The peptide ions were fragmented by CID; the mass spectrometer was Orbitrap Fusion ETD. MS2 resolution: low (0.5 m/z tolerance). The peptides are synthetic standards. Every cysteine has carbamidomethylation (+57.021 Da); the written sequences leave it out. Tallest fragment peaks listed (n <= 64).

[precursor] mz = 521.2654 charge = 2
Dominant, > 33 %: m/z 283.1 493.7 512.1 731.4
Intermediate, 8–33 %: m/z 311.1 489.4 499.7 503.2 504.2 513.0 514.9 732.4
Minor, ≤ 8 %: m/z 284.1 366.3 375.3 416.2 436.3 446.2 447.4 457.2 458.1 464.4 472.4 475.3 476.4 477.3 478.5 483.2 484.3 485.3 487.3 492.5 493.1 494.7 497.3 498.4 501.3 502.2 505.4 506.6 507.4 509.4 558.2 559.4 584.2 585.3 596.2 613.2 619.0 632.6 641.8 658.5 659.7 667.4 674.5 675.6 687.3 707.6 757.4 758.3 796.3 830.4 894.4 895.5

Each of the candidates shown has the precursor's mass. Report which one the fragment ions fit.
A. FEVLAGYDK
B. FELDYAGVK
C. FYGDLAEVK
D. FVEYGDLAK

C fits best. Matched b and y ion counts: 4 for A, 5 for B, 13 for C and 6 for D.

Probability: 99%
Annotated peaks:
283.1,a2
311.1,b2
375.3,y3
446.2,y4
483.2,b4
512.1,precursor-H2O 2+
559.4,y5
596.2,b5
731.4,y7
732.4,y7 13C
796.3,b7
894.4,y8